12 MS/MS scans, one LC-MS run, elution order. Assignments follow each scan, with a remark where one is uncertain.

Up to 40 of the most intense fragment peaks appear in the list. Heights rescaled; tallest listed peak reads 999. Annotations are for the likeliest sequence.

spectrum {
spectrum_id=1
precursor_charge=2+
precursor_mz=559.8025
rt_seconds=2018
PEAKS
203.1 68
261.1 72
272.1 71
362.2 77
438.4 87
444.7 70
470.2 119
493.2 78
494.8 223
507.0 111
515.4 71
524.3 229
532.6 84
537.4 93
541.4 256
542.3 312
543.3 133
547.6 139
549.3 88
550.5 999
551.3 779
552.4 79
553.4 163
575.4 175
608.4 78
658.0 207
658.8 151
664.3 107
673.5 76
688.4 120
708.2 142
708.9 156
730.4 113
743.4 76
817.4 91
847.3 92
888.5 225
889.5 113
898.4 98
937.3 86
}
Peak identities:
m/z 673.5: y6
m/z 817.4: y8
m/z 888.5: y9
m/z 444.7: y9++
m/z 203.1: a2
m/z 730.4: y7 or b8
m/z 550.5: parent-H2O++
m/z 889.5: y9 iso1
Best match: MVASGAVNTLR
Probability correct: 90%
Lower-ranked matches: none
Modifications: none; Error: -0.8 ppm; Backbone bonds with an ion: 3 of 10; Stretches of unproven order: M1-V2, S4-G5, A6-R11

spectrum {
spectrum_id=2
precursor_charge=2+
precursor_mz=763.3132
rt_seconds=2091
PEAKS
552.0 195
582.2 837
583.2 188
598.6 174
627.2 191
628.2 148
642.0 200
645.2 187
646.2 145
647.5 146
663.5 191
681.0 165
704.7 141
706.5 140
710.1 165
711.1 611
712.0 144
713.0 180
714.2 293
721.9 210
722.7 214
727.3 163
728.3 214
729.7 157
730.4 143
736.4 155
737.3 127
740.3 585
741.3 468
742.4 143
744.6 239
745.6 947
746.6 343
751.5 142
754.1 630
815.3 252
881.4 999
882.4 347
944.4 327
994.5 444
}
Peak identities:
m/z 582.2: y4
m/z 711.1: y5
m/z 881.4: y7
m/z 994.5: y8
m/z 645.2: b6
m/z 815.3: b8
m/z 944.4: b9
m/z 627.2: b6-H2O
m/z 740.3: b7-H2O
m/z 754.1: parent-H2O++
m/z 583.2: y4 iso1
m/z 712.0: y5 iso1
m/z 882.4: y7 iso1
Best match: GGC[Carbamidomethyl]QELLGEC[Carbamidomethyl]C[Carbamidomethyl]SR
Probability correct: 90%
Lower-ranked matches: none
Modifications: carbamidomethylation on C3, carbamidomethylation on C10 and carbamidomethylation on C11; Error: -0.1 ppm; Backbone bonds with an ion: 4 of 12; Stretches of unproven order: G1-E5, L7-G8, C10-R13

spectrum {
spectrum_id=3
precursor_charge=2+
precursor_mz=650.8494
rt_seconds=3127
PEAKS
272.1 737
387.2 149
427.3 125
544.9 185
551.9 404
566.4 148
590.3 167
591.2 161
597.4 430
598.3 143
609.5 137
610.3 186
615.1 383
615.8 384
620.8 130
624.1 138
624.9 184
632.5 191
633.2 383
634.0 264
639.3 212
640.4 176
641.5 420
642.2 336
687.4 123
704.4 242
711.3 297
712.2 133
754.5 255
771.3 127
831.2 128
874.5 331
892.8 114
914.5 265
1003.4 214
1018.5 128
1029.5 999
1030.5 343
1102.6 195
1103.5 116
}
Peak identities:
m/z 272.1: y2
m/z 387.2: y3
m/z 597.4: y5
m/z 711.3: y6
m/z 874.5: y7
m/z 1003.4: y8
m/z 1102.6: y9
m/z 551.9: y9++
m/z 427.3: b4
m/z 590.3: b5
m/z 704.4: b6
m/z 914.5: b8
m/z 1029.5: b9
m/z 641.5: parent-H2O++
m/z 598.3: y5 iso1
m/z 712.2: y6 iso1
m/z 1030.5: b9 iso1
m/z 1103.5: y9 iso1
Best match: VVVEYNPLDPR
Probability correct: 99%
Lower-ranked matches: none
Modifications: none; Error: +1.5 ppm; Backbone bonds with an ion: 7 of 10; Stretches of unproven order: P7-L8, P10-R11

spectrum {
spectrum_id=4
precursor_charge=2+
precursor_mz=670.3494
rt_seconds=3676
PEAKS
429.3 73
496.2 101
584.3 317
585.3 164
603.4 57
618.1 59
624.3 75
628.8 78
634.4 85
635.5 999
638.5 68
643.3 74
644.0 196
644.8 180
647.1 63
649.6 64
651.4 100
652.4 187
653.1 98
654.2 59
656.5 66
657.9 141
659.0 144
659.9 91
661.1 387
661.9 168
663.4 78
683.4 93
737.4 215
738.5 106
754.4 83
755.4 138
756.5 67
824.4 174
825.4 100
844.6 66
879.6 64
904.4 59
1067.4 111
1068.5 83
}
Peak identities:
m/z 496.2: y4
m/z 737.4: y7
m/z 824.4: y8
m/z 603.4: b6
m/z 844.6: b9
m/z 663.4: y6-NH3
m/z 661.1: parent-H2O++
m/z 738.5: y7 iso1
m/z 825.4: y8 iso1
Best match: AMSLLSGALGYEK
Probability correct: 90%
Lower-ranked matches: none
Modifications: none; Error: -0.8 ppm; Backbone bonds with an ion: 3 of 12; Stretches of unproven order: A1-L5, G7-L9, G10-K13

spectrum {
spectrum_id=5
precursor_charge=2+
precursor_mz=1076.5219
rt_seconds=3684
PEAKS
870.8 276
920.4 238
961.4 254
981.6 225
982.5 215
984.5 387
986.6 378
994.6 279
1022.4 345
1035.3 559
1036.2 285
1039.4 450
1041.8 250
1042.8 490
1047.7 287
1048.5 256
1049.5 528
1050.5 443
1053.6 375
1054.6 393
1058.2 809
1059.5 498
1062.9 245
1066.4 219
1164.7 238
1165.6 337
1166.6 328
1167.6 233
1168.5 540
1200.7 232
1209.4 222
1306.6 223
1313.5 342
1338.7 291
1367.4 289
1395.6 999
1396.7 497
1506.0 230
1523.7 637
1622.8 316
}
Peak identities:
m/z 1053.6: y9
m/z 1168.5: y10
m/z 1338.7: y12
m/z 1395.6: y13
m/z 1523.7: y14
m/z 1622.8: y15
m/z 984.5: b11
m/z 1200.7: b13
m/z 1396.7: y13 iso1
Best match: GSNAEAVQGGLDTESYELLAK
Probability correct: 90%
Lower-ranked matches: none
Modifications: none; Error: -1.8 ppm; Backbone bonds with an ion: 7 of 20; Stretches of unproven order: G1-A6, G10-L11, E14-K21

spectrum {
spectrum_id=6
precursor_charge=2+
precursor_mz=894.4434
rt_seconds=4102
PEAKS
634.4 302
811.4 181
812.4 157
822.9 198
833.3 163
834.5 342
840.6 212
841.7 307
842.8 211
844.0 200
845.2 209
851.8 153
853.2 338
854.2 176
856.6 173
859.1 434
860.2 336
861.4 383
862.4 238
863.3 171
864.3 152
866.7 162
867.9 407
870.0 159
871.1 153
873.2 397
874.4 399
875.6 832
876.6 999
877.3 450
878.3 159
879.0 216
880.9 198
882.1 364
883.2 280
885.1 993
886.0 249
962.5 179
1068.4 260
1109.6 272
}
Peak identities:
m/z 634.4: y6
m/z 834.5: y8
m/z 962.5: y9
m/z 1109.6: y10
m/z 885.1: parent-H2O++
Best match: FLSDSEFQSLTTSGLR
Probability correct: 90%
Lower-ranked matches: none
Modifications: none; Error: -0.8 ppm; Backbone bonds with an ion: 4 of 15; Stretches of unproven order: F1-E6, S9-L10, T11-R16

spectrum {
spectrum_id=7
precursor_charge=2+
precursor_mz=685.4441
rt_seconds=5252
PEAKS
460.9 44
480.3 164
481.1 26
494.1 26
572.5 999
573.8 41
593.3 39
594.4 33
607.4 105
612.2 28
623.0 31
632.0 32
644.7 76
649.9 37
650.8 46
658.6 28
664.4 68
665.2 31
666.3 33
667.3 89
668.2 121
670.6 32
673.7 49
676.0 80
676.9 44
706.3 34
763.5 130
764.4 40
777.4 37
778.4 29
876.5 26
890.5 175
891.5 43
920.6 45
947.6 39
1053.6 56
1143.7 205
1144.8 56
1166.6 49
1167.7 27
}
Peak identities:
m/z 480.3: y4
m/z 593.3: y5
m/z 706.3: y6
m/z 763.5: y7
m/z 876.5: y8
m/z 947.6: y9
m/z 1143.7: y11
m/z 572.5: y11++
m/z 494.1: b5
m/z 607.4: b6
m/z 664.4: b7
m/z 777.4: b8
m/z 890.5: b9
m/z 1053.6: b10
m/z 1166.6: b11
m/z 481.1: y4 iso1
m/z 665.2: b7 iso1
m/z 764.4: y7 iso1
m/z 891.5: b9 iso1
m/z 1144.8: y11 iso1
m/z 1167.7: b11 iso1
Best match: LLPVALGLLYLGK
Probability correct: 99%
Lower-ranked matches: none
Modifications: none; Error: -0.6 ppm; Backbone bonds with an ion: 9 of 12; Stretches of unproven order: P3-V4, G12-K13

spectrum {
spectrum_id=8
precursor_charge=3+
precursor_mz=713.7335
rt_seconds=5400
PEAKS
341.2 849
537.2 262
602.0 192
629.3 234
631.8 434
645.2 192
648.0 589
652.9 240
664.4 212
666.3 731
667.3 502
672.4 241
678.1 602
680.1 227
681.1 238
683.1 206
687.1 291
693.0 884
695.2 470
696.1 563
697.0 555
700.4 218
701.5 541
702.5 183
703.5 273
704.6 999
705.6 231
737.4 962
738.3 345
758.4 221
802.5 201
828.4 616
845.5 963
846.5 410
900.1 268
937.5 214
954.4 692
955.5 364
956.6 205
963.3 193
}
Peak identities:
m/z 341.2: y3
m/z 537.2: y5
m/z 666.3: y6
m/z 737.4: y7
m/z 937.5: y9
m/z 648.0: y12++
m/z 704.6: y13++
m/z 845.5: b8
m/z 602.0: b11++
m/z 645.2: b12++
m/z 900.1: b17++
m/z 828.4: b8-NH3
m/z 693.0: b13-H2O++
m/z 738.3: y7 iso1
m/z 846.5: b8 iso1
Best match: NTFANLAIPLFSIAEPVPPK
Probability correct: 90%
Lower-ranked matches: none
Modifications: none; Error: +0.5 ppm; Backbone bonds with an ion: 8 of 19; Stretches of unproven order: N1-A7, P9-F11, P16-V17, P18-K20

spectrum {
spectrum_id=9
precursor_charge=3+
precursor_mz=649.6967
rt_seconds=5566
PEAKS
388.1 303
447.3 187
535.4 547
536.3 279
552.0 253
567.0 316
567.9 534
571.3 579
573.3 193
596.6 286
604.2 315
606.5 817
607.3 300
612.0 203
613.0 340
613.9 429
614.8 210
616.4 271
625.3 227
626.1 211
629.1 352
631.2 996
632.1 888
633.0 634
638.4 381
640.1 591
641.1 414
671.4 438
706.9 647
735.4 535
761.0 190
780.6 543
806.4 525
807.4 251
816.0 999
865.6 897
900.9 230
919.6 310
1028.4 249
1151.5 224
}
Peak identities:
m/z 388.1: y4
m/z 535.4: y5
m/z 606.5: y6
m/z 735.4: y7
m/z 806.4: y8
m/z 919.6: y9
m/z 604.2: y12++
m/z 1028.4: b11
m/z 571.3: b12++
m/z 671.4: b14++
m/z 706.9: b15++
m/z 780.6: b16++
m/z 816.0: b17++
m/z 865.6: b18++
m/z 900.9: b19++
m/z 607.3: y6 iso1
m/z 807.4: y8 iso1
Best match: IGGTVLEATSVLAEAFAVAK
Probability correct: 90%
Lower-ranked matches: none
Modifications: none; Error: -2.1 ppm; Backbone bonds with an ion: 10 of 19; Stretches of unproven order: I1-A8, T9-V11

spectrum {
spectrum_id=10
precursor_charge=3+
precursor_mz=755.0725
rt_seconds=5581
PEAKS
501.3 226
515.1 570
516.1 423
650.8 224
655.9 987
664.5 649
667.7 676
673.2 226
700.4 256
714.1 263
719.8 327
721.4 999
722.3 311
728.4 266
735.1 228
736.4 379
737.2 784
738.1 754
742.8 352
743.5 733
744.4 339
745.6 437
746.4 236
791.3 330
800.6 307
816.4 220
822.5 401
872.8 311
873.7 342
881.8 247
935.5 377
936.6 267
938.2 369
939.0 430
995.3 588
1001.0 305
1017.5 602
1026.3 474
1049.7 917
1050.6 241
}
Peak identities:
m/z 501.3: y4
m/z 664.5: y5
m/z 822.5: y7
m/z 935.5: y8
m/z 1026.3: y18++
m/z 721.4: b13++
m/z 800.6: b15++
m/z 881.8: b16++
m/z 995.3: b18++
m/z 936.6: y8 iso1
Best match: LVIDESEEIQTALASYLLQK
Probability correct: 90%
Lower-ranked matches: none
Modifications: none; Error: -1.7 ppm; Backbone bonds with an ion: 6 of 19; Stretches of unproven order: L1-V2, I3-A12, A14-S15, Q19-K20

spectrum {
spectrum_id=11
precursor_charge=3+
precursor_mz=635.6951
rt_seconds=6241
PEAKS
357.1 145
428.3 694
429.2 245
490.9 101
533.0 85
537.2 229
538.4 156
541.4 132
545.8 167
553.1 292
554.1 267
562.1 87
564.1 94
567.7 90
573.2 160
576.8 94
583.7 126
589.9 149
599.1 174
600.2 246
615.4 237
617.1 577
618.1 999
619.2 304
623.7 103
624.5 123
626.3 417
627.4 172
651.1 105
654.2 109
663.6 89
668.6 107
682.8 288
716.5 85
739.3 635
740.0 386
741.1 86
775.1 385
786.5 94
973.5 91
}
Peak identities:
m/z 357.1: y3
m/z 428.3: y4
m/z 541.4: y5
m/z 973.5: b9
m/z 626.3: b11++
m/z 682.8: b12++
m/z 739.3: b13++
m/z 775.1: b14++
m/z 786.5: b7-NH3
m/z 429.2: y4 iso1
Best match: QDVFSLLGIDYIIAPLK
Probability correct: 90%
Lower-ranked matches: none
Modifications: none; Error: -1.3 ppm; Backbone bonds with an ion: 5 of 16; Stretches of unproven order: Q1-I9, D10-Y11, P15-K17

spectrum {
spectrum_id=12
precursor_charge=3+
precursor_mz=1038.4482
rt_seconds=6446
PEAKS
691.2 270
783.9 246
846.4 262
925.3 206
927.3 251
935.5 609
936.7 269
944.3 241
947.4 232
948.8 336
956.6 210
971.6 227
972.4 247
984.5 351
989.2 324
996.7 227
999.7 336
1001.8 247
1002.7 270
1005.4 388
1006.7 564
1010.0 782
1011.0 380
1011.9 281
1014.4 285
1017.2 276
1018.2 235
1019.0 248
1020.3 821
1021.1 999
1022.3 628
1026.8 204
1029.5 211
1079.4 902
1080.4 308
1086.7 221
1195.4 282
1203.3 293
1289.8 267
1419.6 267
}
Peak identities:
m/z 691.2: y9
m/z 925.3: y11
m/z 1079.4: y13
m/z 947.4: b12
m/z 1419.6: b16
m/z 783.9: b17++
m/z 944.3: b20++
m/z 935.5: b20-H2O++
m/z 1080.4: y13 iso1
Best match: EGM[Oxidation]GGGGGGGVDPFDIFSSFFGPSFGGGGGGSSR
Probability correct: 60%
Lower-ranked matches: none of these (40%)

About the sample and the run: Only two runs are present: one labelled as a control and one labelled 'PDSSalt', probably a salt treatment or a different sample type. Digestion protease: trypsin. Fragmented using CID. Expect fragment mass errors of up to 0.5 m/z.